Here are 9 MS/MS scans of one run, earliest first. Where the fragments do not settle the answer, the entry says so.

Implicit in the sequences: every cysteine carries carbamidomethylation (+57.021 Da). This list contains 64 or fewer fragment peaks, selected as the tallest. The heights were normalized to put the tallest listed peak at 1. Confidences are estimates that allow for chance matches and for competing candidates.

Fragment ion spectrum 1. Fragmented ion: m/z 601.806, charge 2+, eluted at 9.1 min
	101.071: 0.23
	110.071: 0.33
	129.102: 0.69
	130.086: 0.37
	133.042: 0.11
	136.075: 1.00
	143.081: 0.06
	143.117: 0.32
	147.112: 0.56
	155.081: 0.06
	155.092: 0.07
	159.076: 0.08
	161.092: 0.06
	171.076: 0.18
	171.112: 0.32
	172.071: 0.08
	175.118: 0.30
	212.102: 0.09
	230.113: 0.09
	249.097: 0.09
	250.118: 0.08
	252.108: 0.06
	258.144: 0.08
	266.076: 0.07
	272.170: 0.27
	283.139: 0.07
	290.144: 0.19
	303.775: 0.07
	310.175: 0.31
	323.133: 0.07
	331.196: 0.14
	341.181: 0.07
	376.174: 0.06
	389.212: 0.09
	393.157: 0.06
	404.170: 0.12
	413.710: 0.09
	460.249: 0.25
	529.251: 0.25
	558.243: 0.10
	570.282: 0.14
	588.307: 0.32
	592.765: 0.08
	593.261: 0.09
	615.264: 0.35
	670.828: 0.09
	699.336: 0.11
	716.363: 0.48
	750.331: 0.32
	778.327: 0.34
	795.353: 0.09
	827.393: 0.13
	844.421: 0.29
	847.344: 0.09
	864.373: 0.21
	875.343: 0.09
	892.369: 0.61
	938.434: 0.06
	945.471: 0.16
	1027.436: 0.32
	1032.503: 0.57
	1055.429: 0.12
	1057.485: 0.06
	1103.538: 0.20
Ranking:
- VASTQQQAVDR (confidence 99%)
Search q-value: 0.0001; Observed mass: 1201.597 Da
Identified fragments:
  101.07 imm. Q
  143.12 a2
  171.11 b2
  175.12 y1
  258.14 b3
  290.14 y2
  341.18 b4-H2O
  389.21 y3
  413.71 y7-H2O++
  460.25 y4
  588.31 y5
  699.34 y6-NH3
  716.36 y6
  827.39 y7-NH3
  844.42 y7
  945.47 y8
  1032.50 y9
  1103.54 y10

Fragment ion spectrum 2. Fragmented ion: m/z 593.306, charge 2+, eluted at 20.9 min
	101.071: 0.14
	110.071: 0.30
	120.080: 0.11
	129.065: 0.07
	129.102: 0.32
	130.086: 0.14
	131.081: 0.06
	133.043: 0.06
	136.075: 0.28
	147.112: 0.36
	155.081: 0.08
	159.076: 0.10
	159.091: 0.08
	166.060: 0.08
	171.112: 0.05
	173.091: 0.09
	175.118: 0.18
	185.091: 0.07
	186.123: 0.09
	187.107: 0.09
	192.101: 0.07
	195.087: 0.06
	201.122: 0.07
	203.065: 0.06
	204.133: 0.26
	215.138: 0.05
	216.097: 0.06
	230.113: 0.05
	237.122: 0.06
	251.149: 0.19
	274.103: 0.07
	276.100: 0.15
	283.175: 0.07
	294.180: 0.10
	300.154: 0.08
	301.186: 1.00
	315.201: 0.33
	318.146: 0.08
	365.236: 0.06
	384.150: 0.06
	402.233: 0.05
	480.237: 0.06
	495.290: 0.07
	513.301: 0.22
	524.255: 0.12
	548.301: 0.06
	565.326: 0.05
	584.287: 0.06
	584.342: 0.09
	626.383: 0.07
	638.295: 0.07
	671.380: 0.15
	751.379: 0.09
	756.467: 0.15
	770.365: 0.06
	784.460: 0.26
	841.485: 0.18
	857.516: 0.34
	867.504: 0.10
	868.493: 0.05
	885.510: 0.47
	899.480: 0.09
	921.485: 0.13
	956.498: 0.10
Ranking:
- GATGDGTLPTPAK (confidence 99%)
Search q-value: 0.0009; Observed mass: 1184.597 Da
Identified fragments:
  101.07 a2
  129.07 b2
  129.10 y1-H2O
  130.09 y1-NH3
  147.11 y1
  201.12 y2-NH3
  230.11 b3
  274.10 internal TGD
  315.20 y3
  384.15 b5-H2O
  495.29 y5-H2O
  513.30 y5
  626.38 y6
  770.37 b9
  784.46 y8
  899.48 y9
  956.50 y10

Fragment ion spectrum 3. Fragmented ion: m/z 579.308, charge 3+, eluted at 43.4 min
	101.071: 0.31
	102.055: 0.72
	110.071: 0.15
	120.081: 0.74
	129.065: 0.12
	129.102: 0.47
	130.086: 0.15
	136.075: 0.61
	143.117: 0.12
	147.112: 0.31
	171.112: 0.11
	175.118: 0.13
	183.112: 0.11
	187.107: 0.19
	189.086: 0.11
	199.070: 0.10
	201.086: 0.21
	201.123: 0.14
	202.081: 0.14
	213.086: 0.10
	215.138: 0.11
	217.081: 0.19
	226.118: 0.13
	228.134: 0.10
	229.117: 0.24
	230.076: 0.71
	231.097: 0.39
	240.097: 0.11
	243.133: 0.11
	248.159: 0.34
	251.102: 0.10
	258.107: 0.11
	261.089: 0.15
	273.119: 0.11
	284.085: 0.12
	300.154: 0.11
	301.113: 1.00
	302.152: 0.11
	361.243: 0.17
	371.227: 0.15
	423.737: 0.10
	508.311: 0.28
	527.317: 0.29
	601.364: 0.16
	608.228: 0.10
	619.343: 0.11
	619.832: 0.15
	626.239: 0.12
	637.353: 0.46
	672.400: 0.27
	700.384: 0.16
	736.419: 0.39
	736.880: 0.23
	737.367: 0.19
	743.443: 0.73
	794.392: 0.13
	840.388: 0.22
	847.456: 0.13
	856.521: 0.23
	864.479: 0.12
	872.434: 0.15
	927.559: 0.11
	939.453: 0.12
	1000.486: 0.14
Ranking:
- KIEGVSEEQVEFLTK (confidence 99%)
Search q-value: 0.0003; Observed mass: 1734.902 Da
Identified fragments:
  101.07 imm. Q
  102.06 imm. E
  120.08 imm. F
  129.10 y1-H2O
  130.09 y1-NH3
  147.11 y1
  248.16 y2
  300.15 internal IEG
  361.24 y3
  371.23 b3
  423.74 y7-H2O++
  508.31 y4
  527.32 b5
  619.34 y5-H2O
  637.35 y5
  736.42 y6
  847.46 y7-NH3
  864.48 y7
  872.43 b8
  1000.49 b9

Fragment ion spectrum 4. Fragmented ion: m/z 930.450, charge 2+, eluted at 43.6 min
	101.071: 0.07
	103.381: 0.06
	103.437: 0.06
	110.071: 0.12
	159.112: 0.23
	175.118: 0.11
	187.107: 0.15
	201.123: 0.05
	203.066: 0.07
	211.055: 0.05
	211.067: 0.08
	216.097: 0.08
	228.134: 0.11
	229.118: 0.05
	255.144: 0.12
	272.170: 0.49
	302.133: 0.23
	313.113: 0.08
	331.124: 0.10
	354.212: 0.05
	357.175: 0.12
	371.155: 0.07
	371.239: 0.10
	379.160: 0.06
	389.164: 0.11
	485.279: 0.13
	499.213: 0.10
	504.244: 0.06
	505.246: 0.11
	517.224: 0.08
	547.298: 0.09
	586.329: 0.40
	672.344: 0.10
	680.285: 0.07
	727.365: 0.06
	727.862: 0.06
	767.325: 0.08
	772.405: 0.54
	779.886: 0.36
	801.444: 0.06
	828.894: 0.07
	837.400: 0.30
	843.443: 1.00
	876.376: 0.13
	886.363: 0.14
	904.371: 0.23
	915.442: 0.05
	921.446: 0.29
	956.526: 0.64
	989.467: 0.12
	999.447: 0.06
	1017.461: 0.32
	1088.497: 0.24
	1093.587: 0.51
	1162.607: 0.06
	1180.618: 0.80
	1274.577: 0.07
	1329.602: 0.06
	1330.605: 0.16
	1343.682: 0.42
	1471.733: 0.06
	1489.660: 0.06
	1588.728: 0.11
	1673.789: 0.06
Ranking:
- SVDSQYSHLAWTNVPR (confidence 99%)
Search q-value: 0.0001; Observed mass: 1858.885 Da
Identified fragments:
  101.07 imm. Q
  110.07 imm. H
  159.11 a2
  175.12 y1
  187.11 b2
  203.07 internal DS
  216.10 internal SQ
  255.14 y2-NH3
  272.17 y2
  302.13 b3
  313.11 internal DSQ-H2O
  331.12 internal DSQ
  354.21 y3-NH3
  371.16 b4-H2O
  371.24 y3
  379.16 internal SQY
  389.16 b4
  485.28 y4
  499.21 b5-H2O
  517.22 b5
  547.30 y9++
  586.33 y5
  672.34 y11++
  680.29 b6
  727.37 y12-H2O++
  727.86 y12-NH3++
  767.33 b7
  772.41 y6
  779.89 y13++
  828.89 y14-NH3++
  837.40 y14++
  843.44 y7
  876.38 a8
  886.36 b8-H2O
  904.37 b8
  921.45 p-H2O++
  956.53 y8
  989.47 a9
  999.45 b9-H2O
  1017.46 b9
  1088.50 b10
  1093.59 y9
  1162.61 y10-H2O
  1180.62 y10
  1274.58 b11
  1343.68 y11
  1471.73 y12
  1489.66 b13
  1588.73 b14
  1673.79 y14

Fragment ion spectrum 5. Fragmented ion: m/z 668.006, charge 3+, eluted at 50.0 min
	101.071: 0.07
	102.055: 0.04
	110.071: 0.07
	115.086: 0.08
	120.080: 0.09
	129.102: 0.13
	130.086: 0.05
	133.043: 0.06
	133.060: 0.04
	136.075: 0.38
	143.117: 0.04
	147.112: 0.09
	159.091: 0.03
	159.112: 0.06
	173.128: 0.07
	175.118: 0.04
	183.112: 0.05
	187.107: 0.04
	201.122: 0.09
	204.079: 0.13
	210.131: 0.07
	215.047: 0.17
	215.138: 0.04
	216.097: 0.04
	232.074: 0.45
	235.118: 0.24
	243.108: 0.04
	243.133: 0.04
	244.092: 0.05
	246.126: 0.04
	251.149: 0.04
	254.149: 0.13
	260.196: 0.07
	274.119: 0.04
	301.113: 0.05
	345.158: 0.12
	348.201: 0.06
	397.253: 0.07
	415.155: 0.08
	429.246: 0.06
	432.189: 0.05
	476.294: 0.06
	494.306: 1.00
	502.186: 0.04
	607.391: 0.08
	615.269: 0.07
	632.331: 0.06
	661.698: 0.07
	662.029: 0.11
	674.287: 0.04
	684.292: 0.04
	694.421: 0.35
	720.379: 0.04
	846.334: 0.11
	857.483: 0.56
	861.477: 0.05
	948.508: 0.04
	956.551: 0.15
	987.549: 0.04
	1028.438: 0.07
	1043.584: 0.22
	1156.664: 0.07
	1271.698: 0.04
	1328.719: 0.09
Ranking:
- ACLSNQGDLSVYSIPHLK (confidence 99%)
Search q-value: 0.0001; Observed mass: 2000.996 Da
Identified fragments:
  101.07 imm. Q
  110.07 imm. H
  129.10 y1-H2O
  130.09 y1-NH3
  133.04 imm. C(cam)
  136.08 imm. Y
  147.11 y1
  159.11 internal SV-CO
  173.13 internal LS-CO
  183.11 internal LS-H2O
  187.11 internal SV
  201.12 internal LS
  204.08 a2
  232.07 b2
  235.12 internal PH
  243.11 internal NQ
  246.13 internal CL-CO
  251.15 internal HL
  260.20 y2
  274.12 internal CL
  301.11 internal QGD
  345.16 b3
  348.20 internal IPH
  397.25 y3
  415.16 internal NQGD
  429.25 y7++
  432.19 b4
  476.29 y4-H2O
  494.31 y4
  607.39 y5
  674.29 b6
  694.42 y6
  720.38 y13-NH3++
  846.33 b8
  857.48 y7
  956.55 y8
  1028.44 b10-H2O
  1043.58 y9
  1156.66 y10
  1271.70 y11
  1328.72 y12

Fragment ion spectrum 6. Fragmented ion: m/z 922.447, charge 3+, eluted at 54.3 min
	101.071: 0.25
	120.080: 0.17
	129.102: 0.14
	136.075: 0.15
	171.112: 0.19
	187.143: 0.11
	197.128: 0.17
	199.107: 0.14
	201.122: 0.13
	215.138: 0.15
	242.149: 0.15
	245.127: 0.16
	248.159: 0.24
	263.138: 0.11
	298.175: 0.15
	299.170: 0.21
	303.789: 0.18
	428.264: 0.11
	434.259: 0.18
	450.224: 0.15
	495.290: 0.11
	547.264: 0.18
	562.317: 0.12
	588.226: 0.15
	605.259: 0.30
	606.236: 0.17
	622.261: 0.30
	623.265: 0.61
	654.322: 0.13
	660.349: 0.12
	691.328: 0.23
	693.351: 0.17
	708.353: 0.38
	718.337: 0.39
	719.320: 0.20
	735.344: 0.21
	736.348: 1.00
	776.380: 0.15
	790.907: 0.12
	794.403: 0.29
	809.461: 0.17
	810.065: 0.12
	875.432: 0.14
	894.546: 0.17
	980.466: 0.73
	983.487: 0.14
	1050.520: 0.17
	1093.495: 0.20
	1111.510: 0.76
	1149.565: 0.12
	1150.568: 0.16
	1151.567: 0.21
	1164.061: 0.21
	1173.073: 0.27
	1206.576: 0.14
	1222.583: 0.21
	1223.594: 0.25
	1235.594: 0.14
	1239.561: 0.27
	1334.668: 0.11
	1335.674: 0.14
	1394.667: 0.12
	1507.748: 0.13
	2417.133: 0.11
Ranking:
- GLQVVEHTCSITSLQMGETMQSVTK as its M+1 isotope (confidence 90%)
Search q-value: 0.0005; Observed mass: 2764.319 Da (M+1 peak)
Identified fragments:
  101.07 imm. Q
  129.10 y1-H2O
  171.11 b2
  248.16 y2
  299.17 b3
  434.26 y4
  562.32 y5
  654.32 b12-H2O++
  693.35 y6
  794.40 y7
  980.47 y9
  1093.50 b10-H2O
  1111.51 b10
  1239.56 y11
  1394.67 b13-H2O
  1507.75 b14-H2O

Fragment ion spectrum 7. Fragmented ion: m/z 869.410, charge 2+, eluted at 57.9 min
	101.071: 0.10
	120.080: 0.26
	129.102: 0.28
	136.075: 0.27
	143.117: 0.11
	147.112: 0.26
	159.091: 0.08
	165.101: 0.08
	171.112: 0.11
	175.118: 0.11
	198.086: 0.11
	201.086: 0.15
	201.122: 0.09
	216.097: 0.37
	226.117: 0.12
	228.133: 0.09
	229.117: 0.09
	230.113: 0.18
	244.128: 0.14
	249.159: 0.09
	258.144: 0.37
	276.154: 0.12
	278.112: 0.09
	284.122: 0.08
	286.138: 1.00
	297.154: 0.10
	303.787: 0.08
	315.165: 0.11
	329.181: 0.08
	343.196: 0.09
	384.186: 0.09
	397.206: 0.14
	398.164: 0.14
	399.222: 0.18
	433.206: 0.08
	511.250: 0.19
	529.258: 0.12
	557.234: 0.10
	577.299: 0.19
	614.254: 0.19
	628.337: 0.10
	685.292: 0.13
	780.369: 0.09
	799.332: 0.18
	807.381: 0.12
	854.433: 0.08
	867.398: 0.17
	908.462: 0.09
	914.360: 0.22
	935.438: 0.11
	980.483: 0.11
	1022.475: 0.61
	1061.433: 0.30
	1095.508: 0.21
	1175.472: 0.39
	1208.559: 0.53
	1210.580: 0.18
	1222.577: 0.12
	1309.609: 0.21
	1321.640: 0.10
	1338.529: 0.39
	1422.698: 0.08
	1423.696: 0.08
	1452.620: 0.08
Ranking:
- IDGNELDLSMCQLTK as its M+1 isotope (confidence 95%)
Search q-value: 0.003; Observed mass: 1736.805 Da (M+1 peak)
Identified fragments:
  101.07 imm. Q
  129.10 y1-H2O
  147.11 y1
  201.12 a2
  229.12 b2
  258.14 a3
  286.14 b3
  343.20 internal QLT
  780.37 y6
  867.40 y7
  980.48 y8
  1095.51 y9

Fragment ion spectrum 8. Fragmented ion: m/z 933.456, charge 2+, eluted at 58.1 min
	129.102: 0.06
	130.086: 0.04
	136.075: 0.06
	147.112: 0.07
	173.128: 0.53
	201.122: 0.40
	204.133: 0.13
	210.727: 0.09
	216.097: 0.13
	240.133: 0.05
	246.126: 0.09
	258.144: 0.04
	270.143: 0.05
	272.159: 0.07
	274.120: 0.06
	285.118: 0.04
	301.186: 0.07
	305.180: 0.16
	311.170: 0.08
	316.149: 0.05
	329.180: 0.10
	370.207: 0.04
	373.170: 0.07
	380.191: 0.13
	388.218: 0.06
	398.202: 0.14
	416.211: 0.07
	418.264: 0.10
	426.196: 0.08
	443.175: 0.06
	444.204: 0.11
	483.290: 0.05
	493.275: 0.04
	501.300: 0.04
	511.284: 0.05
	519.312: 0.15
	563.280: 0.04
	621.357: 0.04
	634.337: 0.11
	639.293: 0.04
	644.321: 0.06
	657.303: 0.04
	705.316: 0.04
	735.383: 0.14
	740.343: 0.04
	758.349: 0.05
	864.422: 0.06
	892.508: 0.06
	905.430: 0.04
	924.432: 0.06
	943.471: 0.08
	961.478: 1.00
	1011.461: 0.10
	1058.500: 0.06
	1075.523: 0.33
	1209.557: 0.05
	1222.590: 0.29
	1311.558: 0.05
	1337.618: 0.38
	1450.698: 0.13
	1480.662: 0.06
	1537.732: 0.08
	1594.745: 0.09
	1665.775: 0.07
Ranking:
- SIAGSLDFNPETDTLTGK (confidence 99%)
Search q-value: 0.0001; Observed mass: 1864.897 Da
Identified fragments:
  129.10 y1-H2O
  130.09 y1-NH3
  147.11 y1
  173.13 a2
  201.12 b2
  204.13 y2
  216.10 internal AGS
  240.13 internal GSL-H2O
  258.14 internal GSL
  272.16 b3
  301.19 a4
  305.18 y3
  311.17 b4-H2O
  316.15 internal SLD
  329.18 b4
  373.17 internal GSLD
  388.22 a5
  398.20 b5-H2O
  416.21 b5
  418.26 y4
  443.18 internal PETD
  501.30 y5-H2O
  511.28 b6-H2O
  519.31 y5
  634.34 y6
  644.32 b7
  657.30 internal PETDTL
  735.38 y7
  864.42 y8
  905.43 b9
  943.47 y9-H2O
  961.48 y9
  1058.50 y10-NH3
  1075.52 y10
  1222.59 y11
  1337.62 y12
  1450.70 y13
  1537.73 y14
  1594.75 y15
  1665.78 y16

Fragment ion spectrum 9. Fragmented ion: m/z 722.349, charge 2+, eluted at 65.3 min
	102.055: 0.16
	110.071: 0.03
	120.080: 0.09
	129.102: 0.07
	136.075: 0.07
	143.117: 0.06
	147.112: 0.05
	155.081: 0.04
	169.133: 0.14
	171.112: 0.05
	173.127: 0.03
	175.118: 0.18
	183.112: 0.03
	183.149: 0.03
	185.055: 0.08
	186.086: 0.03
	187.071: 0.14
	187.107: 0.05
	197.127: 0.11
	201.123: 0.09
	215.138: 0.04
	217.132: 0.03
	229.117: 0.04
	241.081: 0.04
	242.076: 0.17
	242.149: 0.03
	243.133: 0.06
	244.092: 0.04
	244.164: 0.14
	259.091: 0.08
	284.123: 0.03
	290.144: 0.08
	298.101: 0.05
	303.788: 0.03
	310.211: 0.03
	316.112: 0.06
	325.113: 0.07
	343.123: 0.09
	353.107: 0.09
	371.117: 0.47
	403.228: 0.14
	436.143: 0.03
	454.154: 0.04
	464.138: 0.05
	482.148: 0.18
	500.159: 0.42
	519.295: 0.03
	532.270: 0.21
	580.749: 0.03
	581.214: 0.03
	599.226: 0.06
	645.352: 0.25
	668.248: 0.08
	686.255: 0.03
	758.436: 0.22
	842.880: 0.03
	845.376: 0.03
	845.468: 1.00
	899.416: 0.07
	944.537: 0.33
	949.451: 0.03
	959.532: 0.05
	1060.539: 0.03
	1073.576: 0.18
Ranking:
- SN(-17.03)GEEVSLLEIDR (confidence 75%)
Observed mass: 1442.683 Da
Identified fragments:
  102.06 imm. E
  173.13 internal SL-CO
  175.12 y1
  183.11 internal SL-H2O
  185.06 b2
  187.07 internal GE
  187.11 internal VS
  201.12 internal SL
  215.14 internal LE-CO
  229.12 internal EV
  241.08 internal EE-H2O
  242.08 b3
  243.13 internal LE
  259.09 internal EE
  290.14 y2
  298.10 internal GEE-H2O
  316.11 internal GEE
  343.12 a4
  353.11 b4-H2O
  371.12 b4
  403.23 y3
  482.15 b5-H2O
  500.16 b5
  532.27 y4
  581.21 b6-H2O
  599.23 b6
  645.35 y5
  668.25 b7-H2O
  686.26 b7
  758.44 y6
  845.47 y7
  944.54 y8
  1073.58 y9

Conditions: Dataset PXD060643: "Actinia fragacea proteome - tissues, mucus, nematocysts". The sample is from Actinia fragacea. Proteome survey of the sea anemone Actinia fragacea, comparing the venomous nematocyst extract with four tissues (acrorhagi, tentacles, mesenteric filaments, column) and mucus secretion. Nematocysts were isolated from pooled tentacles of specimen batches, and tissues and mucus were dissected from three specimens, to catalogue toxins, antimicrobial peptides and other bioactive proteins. The sample: extract: SDT buffer protein extract, trypsin digest. The protease here was trypsin. Instrument: Q Exactive HF (fragmentation by HCD).